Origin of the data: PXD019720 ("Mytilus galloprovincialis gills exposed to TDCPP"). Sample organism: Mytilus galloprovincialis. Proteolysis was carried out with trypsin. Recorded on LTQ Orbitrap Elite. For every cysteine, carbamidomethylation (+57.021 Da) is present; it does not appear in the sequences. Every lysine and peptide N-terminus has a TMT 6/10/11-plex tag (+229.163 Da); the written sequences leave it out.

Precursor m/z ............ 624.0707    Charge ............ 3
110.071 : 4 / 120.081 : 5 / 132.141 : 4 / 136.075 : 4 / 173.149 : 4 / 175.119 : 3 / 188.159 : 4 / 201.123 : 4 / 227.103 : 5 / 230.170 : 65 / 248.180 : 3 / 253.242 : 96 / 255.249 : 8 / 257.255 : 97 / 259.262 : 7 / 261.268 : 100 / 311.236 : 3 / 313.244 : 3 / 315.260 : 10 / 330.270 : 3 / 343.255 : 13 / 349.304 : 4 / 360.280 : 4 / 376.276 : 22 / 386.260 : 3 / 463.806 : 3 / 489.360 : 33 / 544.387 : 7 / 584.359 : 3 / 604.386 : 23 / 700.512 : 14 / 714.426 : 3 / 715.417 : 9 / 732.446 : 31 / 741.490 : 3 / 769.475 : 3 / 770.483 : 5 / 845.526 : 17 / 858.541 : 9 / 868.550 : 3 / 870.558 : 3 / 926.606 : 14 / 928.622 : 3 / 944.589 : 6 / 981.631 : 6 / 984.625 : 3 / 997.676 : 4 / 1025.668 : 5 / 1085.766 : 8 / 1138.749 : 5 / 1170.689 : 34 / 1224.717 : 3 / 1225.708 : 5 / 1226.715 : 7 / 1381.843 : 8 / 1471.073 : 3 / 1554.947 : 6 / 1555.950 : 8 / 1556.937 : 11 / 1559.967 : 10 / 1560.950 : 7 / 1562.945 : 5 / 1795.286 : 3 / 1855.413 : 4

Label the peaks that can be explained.
whole tag 230.170
a(1) 315.260
b(1) 343.255
y(1) 376.276
b(4)^2+ 463.806
y(2) 489.360
KPE internal 584.359
y(3) 604.386
b(2) 700.512
y(4)-H2O 714.426
y(4)-NH3 715.417
y(4) 732.446
y(5) 845.526
b(4) 926.606
y(6) 944.589
a(5) 997.676
b(5) 1025.668
b(6) 1138.749
y(8) 1170.689
b(8) 1381.843

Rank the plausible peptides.
LKPEVLQDLK
Estimated confidence: 99%

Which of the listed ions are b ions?
b1, b2, b4, b5, b6 and b8.

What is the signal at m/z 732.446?
The peak at m/z 732.446 is y(4): the last 4 residues (QDLK), charge 1+.

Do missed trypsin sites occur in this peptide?
No.